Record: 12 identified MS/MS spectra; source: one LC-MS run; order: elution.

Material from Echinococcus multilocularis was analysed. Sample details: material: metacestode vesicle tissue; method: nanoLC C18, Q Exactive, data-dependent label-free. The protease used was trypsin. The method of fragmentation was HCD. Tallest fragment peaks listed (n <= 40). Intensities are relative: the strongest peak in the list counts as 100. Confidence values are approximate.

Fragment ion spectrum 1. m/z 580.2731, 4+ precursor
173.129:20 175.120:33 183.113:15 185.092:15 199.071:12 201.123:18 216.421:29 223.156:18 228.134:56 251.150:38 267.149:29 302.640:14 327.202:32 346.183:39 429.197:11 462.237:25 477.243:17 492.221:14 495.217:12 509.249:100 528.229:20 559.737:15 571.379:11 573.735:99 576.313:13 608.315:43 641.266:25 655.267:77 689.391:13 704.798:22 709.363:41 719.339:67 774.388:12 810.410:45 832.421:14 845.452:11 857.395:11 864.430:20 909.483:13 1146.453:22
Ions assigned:
y1 +R 175.120
y3 +GN 346.183
y4 +Y 509.249
y5 +V 608.315
y6 +T 709.363
y7 +T 810.410
y8 +V 909.483
b2 +HL 251.150
b7 857.395
b7^2 429.197
b9 +C(cam)E 1146.453
b9^2 573.735
b10^2 +Y 655.267
b11^2 +V 704.798
y4-NH3 492.221
a2 223.156
int. VT-CO 173.129
int. VT-H2O 183.113
int. VT 201.123
Sequences that fit:
* HLPHQDEC(cam)EYVVTTVYGNR isolated at M+1 (very strong, 99%)
Calculated mass: 2316.0593 Da
Measured neutral mass: 2317.063 Da (M+1 peak)

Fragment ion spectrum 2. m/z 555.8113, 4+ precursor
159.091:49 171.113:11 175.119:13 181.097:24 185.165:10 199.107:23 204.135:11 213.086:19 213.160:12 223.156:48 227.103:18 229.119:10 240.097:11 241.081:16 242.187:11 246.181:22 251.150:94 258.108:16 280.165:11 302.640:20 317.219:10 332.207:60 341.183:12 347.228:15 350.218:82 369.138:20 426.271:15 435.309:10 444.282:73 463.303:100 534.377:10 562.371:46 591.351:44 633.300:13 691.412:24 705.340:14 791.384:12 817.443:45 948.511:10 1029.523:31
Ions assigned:
y2 +VK 246.181
y3 +T 347.228
y4 +P 444.282
y5 +F 591.351
y7 +PE 817.443
y9 +PD 1029.523
b2 +HL 251.150
b3 +V 350.218
b4 +L 463.303
b5 +V 562.371
b6 +E 691.412
b8 +EQ 948.511
y4-H2O 426.271
b3-H2O 332.207
a2 223.156
a4 435.309
a5 534.377
int. PT-CO 171.113
int. PT-H2O 181.097
int. LV-CO 185.165
int. PT 199.107
int. PD 213.086
int. LV 213.160
int. PE 227.103
int. VE 229.119
int. EQ-H2O 240.097
int. IK 242.187
int. EQ 258.108
int. KPD 341.183
Sequences that fit:
* HLVLVEEQIKPDPEFPTVK isolated at M+2 (very strong, 99%)
Calculated mass: 2217.2045 Da
Measured neutral mass: 2219.216 Da (M+2 peak)

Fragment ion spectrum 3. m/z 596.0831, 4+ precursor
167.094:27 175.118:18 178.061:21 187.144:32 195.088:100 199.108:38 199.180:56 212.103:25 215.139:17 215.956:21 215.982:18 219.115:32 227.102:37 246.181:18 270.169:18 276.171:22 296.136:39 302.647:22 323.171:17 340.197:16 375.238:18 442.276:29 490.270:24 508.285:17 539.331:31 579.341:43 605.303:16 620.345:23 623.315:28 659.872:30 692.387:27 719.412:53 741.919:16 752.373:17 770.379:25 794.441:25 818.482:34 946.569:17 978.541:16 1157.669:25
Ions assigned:
y2 +VK 246.181
y5 +C(cam)LT 620.345
y6 +V 719.412
y7 +V 818.482
y8 +K 946.569
y10 +PN 1157.669
y10^2 579.341
y12^2 +PE 692.387
y13^2 +V 741.919
b2 +GH 195.088
b3 +T 296.136
b5 +LV 508.285
b6 +D 623.315
b7 +F 770.379
b5-H2O 490.270
b6-H2O 605.303
b7-H2O 752.373
a2 167.094
int. TL-CO 187.144
int. PE-CO 199.108
int. PN 212.103
int. TL 215.139
int. PE 227.102
int. FK 276.171
int. PNK 340.197
int. FKV 375.238
Sequences that fit:
* GHTLVDFKVPEPNKVVC(cam)LTVK isolated at M+1 (very strong, 99%)
Calculated mass: 2379.2984 Da
Measured neutral mass: 2380.303 Da (M+1 peak)

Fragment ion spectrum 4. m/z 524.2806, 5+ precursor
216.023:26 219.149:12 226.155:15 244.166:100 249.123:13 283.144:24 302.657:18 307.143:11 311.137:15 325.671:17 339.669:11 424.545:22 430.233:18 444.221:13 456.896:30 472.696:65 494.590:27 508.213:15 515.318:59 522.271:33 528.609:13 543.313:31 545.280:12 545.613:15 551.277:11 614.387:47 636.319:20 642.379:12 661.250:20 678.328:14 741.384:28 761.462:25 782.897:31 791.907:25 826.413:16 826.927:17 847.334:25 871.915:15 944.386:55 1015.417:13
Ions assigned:
y2 +PK 244.166
y5 +ASL 515.318
y6 +V 614.387
y7 +F 761.462
b4 444.221
b6 +PH 678.328
b6^2 339.669
b12^2 636.319
b12^3 424.545
b13^3 +P 456.896
b14^2 +L 741.384
b14^3 494.590
b15^2 +T 791.907
b16^2 +C(cam) 871.915
y2-H2O 226.155
b15-H2O^2 782.897
Sequences that fit:
* SNKNPHPGRPDAPLTC(cam)LFVASLPK isolated at M+1 (strong, 90%)
Calculated mass: 2615.3642 Da
Measured neutral mass: 2616.367 Da (M+1 peak)

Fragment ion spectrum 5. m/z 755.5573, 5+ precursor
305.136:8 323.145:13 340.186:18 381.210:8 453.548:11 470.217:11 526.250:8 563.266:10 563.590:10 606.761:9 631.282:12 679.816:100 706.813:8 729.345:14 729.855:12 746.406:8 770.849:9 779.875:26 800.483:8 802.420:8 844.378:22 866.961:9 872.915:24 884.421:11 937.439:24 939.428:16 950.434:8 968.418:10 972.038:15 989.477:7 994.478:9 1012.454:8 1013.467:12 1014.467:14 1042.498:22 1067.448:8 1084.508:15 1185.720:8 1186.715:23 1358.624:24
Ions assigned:
y3 +YAK 381.210
y8 968.418
y10^2 +HR 631.282
y11 +P 1358.624
y11^2 679.816
y11^3 453.548
y12^2 +V 729.345
y13^2 +T 779.875
y14^2 +W 872.915
y15^2 +E 937.439
y17^2 +PL 1042.498
y24^3 989.477
b12^2 706.813
b14^2 +FQ 844.378
int. PLE 340.186
Sequences that fit:
* FGEDNIEVFHSHFQPLEWTVPHRPDNTC(cam)YAK isolated at M+3 (strong, 90%)
Calculated mass: 3769.7372 Da
Measured neutral mass: 3772.750 Da (M+3 peak)

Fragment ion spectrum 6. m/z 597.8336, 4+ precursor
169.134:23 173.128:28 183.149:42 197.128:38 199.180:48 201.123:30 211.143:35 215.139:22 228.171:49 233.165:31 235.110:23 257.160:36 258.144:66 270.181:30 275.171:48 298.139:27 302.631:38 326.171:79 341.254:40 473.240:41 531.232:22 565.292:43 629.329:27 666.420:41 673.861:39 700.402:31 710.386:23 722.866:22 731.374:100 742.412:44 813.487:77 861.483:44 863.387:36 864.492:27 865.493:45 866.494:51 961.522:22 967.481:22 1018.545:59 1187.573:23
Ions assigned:
y2 +QK 275.171
y9 961.522
y10 +G 1018.545
y13^2 +SLQ 673.861
y14^2 +D 731.374
b2 +VK 228.171
b3 +I 341.254
b6 +PLD 666.420
b7 +F 813.487
y2-H2O 257.160
y2-NH3 258.144
y7-NH3 710.386
y11-NH3^2 565.292
y14-NH3^2 722.866
b2-NH3 211.143
int. SL-CO 173.128
int. SL 201.123
int. PLD 326.171
int. PLDF 473.240
Sequences that fit:
* VKIPLDFIDSLQGPHQPGAVQK isolated at M+1 (strong, 90%)
Calculated mass: 2386.3009 Da
Measured neutral mass: 2387.305 Da (M+1 peak)

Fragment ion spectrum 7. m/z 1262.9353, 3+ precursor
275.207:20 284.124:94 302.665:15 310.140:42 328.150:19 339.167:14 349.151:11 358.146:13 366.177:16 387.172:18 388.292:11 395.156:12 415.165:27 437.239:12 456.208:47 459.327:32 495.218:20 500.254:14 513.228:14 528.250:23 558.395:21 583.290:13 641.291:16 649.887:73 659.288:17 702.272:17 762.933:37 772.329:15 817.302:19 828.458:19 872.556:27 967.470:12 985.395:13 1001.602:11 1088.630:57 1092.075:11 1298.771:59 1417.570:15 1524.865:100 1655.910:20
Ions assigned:
y2 +KK 275.207
y3 +L 388.292
y4 +A 459.327
y5 +V 558.395
y8 +SQV 872.556
y9 +E 1001.602
y10 +S 1088.630
y12 +PI 1298.771
y12^2 649.887
y14 +PE 1524.865
y14^2 762.933
y15 +M 1655.910
y15^2 828.458
y20^2 1092.075
b5 513.228
b6 +Q 641.291
b7 +M 772.329
b4-H2O 366.177
b5-H2O 495.218
int. PEG 284.124
int. PTE-H2O 310.140
int. PTE 328.150
int. MPE 358.146
int. PEGM 415.165
int. PEPI 437.239
int. PTEQ 456.208
int. PEGML 528.250
int. PEGMLM 659.288
int. PTEQMD 702.272
Sequences that fit:
* ANPTEQMDDSVGVEEPEGMLMPEPISESQVVALKK isolated at M+2 (strong, 90%)
Calculated mass: 3783.7893 Da
Measured neutral mass: 3785.784 Da (M+2 peak)

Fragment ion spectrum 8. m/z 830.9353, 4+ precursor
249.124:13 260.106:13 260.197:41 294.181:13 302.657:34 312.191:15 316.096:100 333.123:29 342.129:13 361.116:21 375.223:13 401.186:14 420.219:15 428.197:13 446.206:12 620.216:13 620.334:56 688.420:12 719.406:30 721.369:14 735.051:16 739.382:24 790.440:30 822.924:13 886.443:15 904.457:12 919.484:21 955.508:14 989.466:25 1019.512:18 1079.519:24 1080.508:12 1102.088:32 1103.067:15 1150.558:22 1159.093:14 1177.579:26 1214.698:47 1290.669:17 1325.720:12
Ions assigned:
y2 +LK 260.197
y3 +D 375.223
y6 +SLL 688.420
y11 1214.698
y19^2 1102.088
y19^3 735.051
y20^2 +N 1159.093
b3 +QGM(ox) 333.123
b4 +L 446.206
b8 904.457
b17^2 989.466
y12-NH3 1325.720
y13-H2O^2 719.406
b3-NH3 316.096
b4-H2O 428.197
b7-H2O 739.382
b8-H2O 886.443
int. TF 249.124
int. PLT-H2O 294.181
int. PLT 312.191
int. PED 342.129
int. PEDYD 620.216
Sequences that fit:
* QGM(ox)LPLTFVNPEDYDKIQPSDKVSLLDLK isolated at M+1 (strong, 90%)
Calculated mass: 3318.7057 Da
Measured neutral mass: 3319.712 Da (M+1 peak)

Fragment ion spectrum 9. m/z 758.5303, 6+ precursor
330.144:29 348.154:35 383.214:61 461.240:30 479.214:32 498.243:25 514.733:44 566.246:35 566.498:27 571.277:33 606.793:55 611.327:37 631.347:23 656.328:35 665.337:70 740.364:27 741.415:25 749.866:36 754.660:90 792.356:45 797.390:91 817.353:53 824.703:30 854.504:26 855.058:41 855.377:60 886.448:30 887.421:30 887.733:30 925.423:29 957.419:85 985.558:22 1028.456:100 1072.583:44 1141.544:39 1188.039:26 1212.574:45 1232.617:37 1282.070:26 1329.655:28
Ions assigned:
y3 +HAR 383.214
y4 +D 498.243
y5 +L 611.327
y6 +E 740.364
y7 +G 797.390
y8 +C(cam) 957.419
y8^2 479.214
y9 +A 1028.456
y9^2 514.733
y10 +L 1141.544
y10^2 571.277
y11 +A 1212.574
y11^2 606.793
y12^2 +V 656.328
y16^2 886.448
b21^3 817.353
b22^2 +I 1282.070
b22^3 855.058
int. PSY-H2O 330.144
int. PSY 348.154
int. IPSY 461.240
int. PSYLVA 631.347
Sequences that fit:
* STPSGHC(cam)DEPEKPSIHYFHQDIPIPSYLVALAC(cam)GELDHAR isolated at M+2 (strong, 90%)
Calculated mass: 4543.1325 Da
Measured neutral mass: 4545.138 Da (M+2 peak)

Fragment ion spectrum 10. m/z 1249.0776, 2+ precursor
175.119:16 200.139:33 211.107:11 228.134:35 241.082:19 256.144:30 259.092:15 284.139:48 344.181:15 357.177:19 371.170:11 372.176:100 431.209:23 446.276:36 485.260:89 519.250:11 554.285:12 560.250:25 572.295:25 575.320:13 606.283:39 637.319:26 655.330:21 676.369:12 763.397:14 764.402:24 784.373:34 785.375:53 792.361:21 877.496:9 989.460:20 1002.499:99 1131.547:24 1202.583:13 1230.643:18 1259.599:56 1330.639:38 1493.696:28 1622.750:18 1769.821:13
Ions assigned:
y1 +R 175.119
y4 +TNE 519.250
y5 +S 606.283
y6 +W 792.361
y8 +PL 1002.499
y9 +E 1131.547
y10 +A 1202.583
y11 +G 1259.599
y12 +A 1330.639
y13 +Y 1493.696
y14 +E 1622.750
y15 +F 1769.821
b2 +NL 228.134
b3 +E 357.177
b2-NH3 211.107
a2 200.139
int. PW-CO 256.144
int. PW 284.139
int. SPW 371.170
int. PWF 431.209
int. PWFE 560.250
Sequences that fit:
* NLESPWFEYAGAEPLWSTNER isolated at M+1 (very strong, 99%)
Calculated mass: 2495.1394 Da
Measured neutral mass: 2496.141 Da (M+1 peak)

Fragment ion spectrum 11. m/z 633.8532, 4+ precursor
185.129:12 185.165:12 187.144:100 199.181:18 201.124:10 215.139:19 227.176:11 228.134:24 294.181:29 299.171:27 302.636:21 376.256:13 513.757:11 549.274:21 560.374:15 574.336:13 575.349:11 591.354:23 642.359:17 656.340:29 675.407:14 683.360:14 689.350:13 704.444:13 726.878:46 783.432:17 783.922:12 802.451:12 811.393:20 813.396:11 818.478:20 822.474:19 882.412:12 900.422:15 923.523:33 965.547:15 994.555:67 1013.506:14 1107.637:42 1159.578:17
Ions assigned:
y3 +TKK 376.256
y5 +LA 560.374
y6 +D 675.407
y7 +F 822.474
y8 +T 923.523
y9 +A 994.555
y10 +I 1107.637
b2 +TL 215.139
b7 813.396
b8 +S 900.422
b9 +I 1013.506
b12^2 +LNA 656.340
b8-H2O 882.412
a2 187.144
int. AL 185.129
int. IL-CO 199.181
int. SI 201.124
int. IL 227.176
int. QV 228.134
int. LNA 299.171
Sequences that fit:
* TLM(ox)SHQVSILNALIATFDLATKK isolated at M+1 (very strong, 99%)
Calculated mass: 2530.3829 Da
Measured neutral mass: 2531.384 Da (M+1 peak)

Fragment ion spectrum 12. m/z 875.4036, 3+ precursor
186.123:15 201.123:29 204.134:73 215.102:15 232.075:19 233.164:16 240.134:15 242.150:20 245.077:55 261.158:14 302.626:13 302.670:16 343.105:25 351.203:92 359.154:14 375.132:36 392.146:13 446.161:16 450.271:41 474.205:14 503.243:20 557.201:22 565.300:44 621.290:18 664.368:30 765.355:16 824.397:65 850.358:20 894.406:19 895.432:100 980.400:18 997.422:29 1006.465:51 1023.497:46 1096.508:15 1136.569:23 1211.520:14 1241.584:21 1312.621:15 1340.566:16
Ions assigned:
y2 +GK 204.134
y3 +F 351.203
y4 +V 450.271
y5 +D 565.300
y6 +V 664.368
y7 +C(cam) 824.397
y8 +A 895.432
y9 +Q 1023.497
y10 +L 1136.569
b2 +VT 201.123
b6 621.290
b8 +DN 850.358
b9 +F 997.422
b10 +V 1096.508
b11 +D 1211.520
b12 +E 1340.566
y2-H2O 186.123
y9-NH3 1006.465
y9-H2O^2 503.243
b3-H2O 240.134
b9-NH3 980.400
int. VD 215.102
int. AC(cam) 232.075
int. FL-CO 233.164
int. LQ 242.150
int. DE 245.077
int. FL 261.158
int. TGEA 359.154
int. C(cam)VD 375.132
int. DEF 392.146
int. C(cam)VDV 474.205
Sequences that fit:
* VTGEAYDNFVDEFLQAC(cam)VDVFGK isolated at M+1 (very strong, 99%)
Calculated mass: 2622.1948 Da
Measured neutral mass: 2623.189 Da (M+1 peak)